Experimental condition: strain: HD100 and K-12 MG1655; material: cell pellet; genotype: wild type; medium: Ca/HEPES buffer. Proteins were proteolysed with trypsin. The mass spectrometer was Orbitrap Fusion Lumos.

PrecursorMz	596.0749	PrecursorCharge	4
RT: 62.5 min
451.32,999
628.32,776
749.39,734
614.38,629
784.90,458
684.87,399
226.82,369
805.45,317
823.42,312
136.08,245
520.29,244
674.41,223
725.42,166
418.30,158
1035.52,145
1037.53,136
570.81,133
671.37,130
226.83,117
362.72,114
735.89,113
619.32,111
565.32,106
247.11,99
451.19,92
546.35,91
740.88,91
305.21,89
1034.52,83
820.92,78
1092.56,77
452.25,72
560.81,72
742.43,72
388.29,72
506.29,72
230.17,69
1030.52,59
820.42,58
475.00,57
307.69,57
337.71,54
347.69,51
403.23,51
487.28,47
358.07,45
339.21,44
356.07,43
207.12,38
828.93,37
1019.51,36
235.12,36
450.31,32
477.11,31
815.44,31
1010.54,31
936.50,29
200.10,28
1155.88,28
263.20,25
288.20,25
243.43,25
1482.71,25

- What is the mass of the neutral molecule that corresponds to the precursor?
  2380.270 Da [(m/z − 1.00728) × 4].

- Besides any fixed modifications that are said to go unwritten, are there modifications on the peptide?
  Yes. Modification list: a TMTpro tag on the N-terminus and a TMTpro tag on K15.

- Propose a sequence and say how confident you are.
  1. [TMTpro]-LQQMPHTDLEAAQYK[TMTpro]	almost certain

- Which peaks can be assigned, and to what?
  451.32: y1; 614.38: y2; 307.69: y2^2+; 742.43: y3; 418.30: b1; 546.35: b2; 674.41: b3; 805.45: b4; 520.29: b6^2+; 570.81: b7^2+; 628.32: b8^2+; 684.87: b9^2+; 749.39: b10^2+; 784.90: b11^2+; 820.42: b12^2+; 725.42: y3-NH3; 619.32: b8-H2O^2+; 200.10: AQ internal; 207.12: PH-CO internal; 235.12: PH internal; 451.19: PHTD internal; 136.08: imm. Y; 305.21: tag ion; 820.92: b12^2+ M+1

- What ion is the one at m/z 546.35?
  m/z 546.35 is b2: the first 2 residues (LQ), charge 1+.

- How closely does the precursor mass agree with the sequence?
  The theoretical m/z is 596.0749, which gives an error of 0.0 ppm.